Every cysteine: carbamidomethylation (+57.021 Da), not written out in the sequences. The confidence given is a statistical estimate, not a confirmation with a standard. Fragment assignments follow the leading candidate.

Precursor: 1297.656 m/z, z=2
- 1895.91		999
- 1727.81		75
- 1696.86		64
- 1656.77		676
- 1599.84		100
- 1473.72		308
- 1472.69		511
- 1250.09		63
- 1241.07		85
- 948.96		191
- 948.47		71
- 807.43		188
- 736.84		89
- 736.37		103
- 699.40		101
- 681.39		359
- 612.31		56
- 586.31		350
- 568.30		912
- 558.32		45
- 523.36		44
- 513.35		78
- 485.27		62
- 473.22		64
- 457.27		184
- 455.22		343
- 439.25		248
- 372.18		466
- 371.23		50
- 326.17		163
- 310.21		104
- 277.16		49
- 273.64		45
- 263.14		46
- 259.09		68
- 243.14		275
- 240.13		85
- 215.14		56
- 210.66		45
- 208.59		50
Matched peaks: y13 = 1472.69; y13 2+ = 736.84; y15 +PS = 1656.77; y16 +A = 1727.81; y18 +PA = 1895.91; y18 2+ = 948.47; b2 +IE = 243.14; b3 +E = 372.18; b4 +I = 485.27; b5 +T = 586.31; b6 +I = 699.40; b5-H2O = 568.30; b6-H2O = 681.39; a2 = 215.14; a4 = 457.27; a5 = 558.32; int PAA = 240.13; int EE = 259.09; int EEIT = 473.22
Proposed sequence: IEEITIPAAPSPPPVQEEEESFGK
Posterior probability: 0.90
Mods: none | Molecular formula: C116H180N26O41 | Calculated monoisotopic mass: 2593.2799 Da | Cleavages seen: 8 of 23 | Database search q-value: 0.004 | Organism: Nematostella vectensis | Order taken from the database: I1-E2, P7-A8, P10-S11, P12-K24

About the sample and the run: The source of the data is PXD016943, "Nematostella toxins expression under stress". Sample: Nematostella vectensis. Sample conditions: material: whole polyps (3 females pooled); strain: North Carolina population; treatment: control (20 °C, normal conditions). Proteins were digested with trypsin. Acquired on Q Exactive with HCD.